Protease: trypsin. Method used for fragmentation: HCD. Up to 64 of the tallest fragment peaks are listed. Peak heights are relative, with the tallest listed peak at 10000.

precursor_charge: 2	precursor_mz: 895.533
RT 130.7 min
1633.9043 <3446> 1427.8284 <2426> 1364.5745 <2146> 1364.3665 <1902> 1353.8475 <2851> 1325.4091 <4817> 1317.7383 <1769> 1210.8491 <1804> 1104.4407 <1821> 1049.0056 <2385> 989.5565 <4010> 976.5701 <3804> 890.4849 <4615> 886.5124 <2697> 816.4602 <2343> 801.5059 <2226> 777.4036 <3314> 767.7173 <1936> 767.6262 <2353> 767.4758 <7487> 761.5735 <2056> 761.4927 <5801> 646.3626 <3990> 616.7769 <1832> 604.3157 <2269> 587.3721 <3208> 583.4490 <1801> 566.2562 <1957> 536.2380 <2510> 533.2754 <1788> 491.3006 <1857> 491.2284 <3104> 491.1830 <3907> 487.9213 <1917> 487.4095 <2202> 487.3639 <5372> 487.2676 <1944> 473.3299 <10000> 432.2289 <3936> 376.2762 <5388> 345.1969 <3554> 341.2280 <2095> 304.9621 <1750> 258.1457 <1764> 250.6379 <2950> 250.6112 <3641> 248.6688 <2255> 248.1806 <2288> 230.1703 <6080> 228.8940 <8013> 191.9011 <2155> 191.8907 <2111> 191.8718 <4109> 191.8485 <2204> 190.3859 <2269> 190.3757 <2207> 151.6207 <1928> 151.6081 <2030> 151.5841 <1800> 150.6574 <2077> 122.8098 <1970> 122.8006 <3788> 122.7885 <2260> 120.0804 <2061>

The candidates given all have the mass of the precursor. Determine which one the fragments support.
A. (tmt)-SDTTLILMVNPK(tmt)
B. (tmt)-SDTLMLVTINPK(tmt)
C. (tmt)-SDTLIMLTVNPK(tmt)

B
Matching the b and y ions to the spectrum gives 6 for A, 11 for B and 8 for C.

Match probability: 0.99
Fragment annotation:
- 473.3299: y2
- 230.1703: whole tag
- 376.2762: y1
- 890.4849: b6
- 989.5565: b7
- 646.3626: b4
- 432.2289: b2
- 777.4036: b5
- 587.3721: y3
- 801.5059: y5
- 533.2754: b3
- 1317.7383: b10